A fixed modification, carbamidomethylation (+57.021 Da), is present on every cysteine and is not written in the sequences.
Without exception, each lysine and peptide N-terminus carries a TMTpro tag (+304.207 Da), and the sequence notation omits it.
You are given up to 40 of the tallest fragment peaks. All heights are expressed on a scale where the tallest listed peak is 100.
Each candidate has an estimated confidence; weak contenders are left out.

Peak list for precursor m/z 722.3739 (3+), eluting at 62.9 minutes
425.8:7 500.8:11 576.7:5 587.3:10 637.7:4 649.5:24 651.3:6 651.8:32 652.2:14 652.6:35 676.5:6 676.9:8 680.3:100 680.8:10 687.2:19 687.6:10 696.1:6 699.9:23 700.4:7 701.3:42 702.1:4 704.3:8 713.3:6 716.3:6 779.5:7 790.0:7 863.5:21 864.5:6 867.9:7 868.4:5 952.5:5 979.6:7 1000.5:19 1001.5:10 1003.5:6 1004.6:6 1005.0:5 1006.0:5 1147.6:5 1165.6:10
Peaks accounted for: 500.8 is y8^2+, 587.3 is y5, 649.5 is y11-H2O^2+, 651.3 is b3, 651.8 is b9^2+, 779.5 is b4, 790.0 is b11^2+, 863.5 is y7, 864.5 is y7 isotope, 867.9 is b13^2+, 979.6 is b6, 1000.5 is y8, 1001.5 is y8 isotope, 1147.6 is b8-H2O, 1165.6 is b8
Putative peptide: FAQQAESVHFEGVQQR (secure)
Precursor mass error: +0.6 ppm; Backbone bonds with an ion: 7 of 15; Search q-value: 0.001; Source protein: Cholesterol esterase (KY5_5546, A0A291QGF0); Location: 165-180; Organism: Streptomyces formicae; Neutral mass: 2164.100 Da

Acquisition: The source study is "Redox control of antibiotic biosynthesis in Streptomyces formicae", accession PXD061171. Taxon: Streptomyces formicae. Digestion protease: trypsin. Run on Orbitrap Eclipse, fragmented with CID. The fragment scans are low resolution (about ±0.5 m/z).